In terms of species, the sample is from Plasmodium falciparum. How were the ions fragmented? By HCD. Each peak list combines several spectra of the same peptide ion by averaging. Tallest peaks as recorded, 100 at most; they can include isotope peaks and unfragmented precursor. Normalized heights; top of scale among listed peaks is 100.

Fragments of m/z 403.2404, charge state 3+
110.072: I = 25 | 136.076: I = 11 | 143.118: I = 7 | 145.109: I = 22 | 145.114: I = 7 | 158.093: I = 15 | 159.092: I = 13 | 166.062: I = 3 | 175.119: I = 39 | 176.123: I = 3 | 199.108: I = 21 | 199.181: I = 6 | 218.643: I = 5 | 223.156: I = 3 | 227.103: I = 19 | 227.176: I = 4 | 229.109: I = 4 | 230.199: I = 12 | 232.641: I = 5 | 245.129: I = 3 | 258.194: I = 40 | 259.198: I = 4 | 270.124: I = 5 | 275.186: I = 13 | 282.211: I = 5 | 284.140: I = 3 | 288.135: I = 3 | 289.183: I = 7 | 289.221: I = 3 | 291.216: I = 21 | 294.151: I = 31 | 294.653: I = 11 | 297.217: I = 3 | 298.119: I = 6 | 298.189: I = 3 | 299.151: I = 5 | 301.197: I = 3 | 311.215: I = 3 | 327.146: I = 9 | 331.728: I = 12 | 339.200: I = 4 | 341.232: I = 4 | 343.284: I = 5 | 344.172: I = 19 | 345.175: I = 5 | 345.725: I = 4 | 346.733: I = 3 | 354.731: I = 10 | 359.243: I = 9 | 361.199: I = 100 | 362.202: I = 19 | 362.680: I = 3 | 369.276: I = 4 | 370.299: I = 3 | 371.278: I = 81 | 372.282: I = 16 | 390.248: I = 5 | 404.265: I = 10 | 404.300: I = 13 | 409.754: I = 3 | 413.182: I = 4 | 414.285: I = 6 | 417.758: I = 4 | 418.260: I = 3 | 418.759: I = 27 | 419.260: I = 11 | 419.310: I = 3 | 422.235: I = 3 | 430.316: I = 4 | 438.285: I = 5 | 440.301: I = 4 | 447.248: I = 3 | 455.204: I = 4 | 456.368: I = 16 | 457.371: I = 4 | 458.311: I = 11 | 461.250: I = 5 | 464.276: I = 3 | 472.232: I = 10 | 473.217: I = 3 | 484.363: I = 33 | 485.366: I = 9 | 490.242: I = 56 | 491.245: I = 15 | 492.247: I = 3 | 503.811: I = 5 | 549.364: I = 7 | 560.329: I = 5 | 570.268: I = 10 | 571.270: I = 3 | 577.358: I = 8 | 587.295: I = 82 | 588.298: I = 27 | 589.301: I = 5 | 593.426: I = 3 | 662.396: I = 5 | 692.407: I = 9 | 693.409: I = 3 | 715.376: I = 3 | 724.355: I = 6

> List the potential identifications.
(+144.10)-ILIHPEWR
Estimated confidence: confident
Alternative assignments: none in contention

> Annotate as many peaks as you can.
110.07 [immonium H], 145.11 [cleaved tag], 158.09 [y1-NH3], 159.09 [immonium W], 175.12 [y1], 176.12 [y1 M+1], 199.11 [PE-CO internal], 199.18 [LI-CO internal], 227.10 [PE internal], 227.18 [LI internal], 230.20 [a1], 258.19 [b1], 259.20 [b1 M+1], 294.15 [y4^2], 294.65 [y4^2 M+1], 311.22 [b4^2], 343.28 [a2], 344.17 [y2-NH3], 345.18 [y2-NH3 M+1], 361.20 [y2], 362.20 [y2 M+1], 362.68 [y5^2], 371.28 [b2], 372.28 [b2 M+1], 413.18 [PEW internal], 456.37 [a3], 457.37 [a3 M+1], 472.23 [y3-H2O], 473.22 [y3-NH3], 484.36 [b3], 485.37 [b3 M+1], 490.24 [y3], 491.25 [y3 M+1], 492.25 [y3 M+2], 570.27 [y4-NH3], 571.27 [y4-NH3 M+1], 587.30 [y4], 588.30 [y4 M+1], 589.30 [y4 M+2], 724.36 [y5]

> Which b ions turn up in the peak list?
b1, b2, b3 and b4.

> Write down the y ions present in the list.
y1, y2, y3, y4 and y5.

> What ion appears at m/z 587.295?
The peak at m/z 587.295 belongs to y4, i.e. the last 4 residues (PEWR), charge 1+.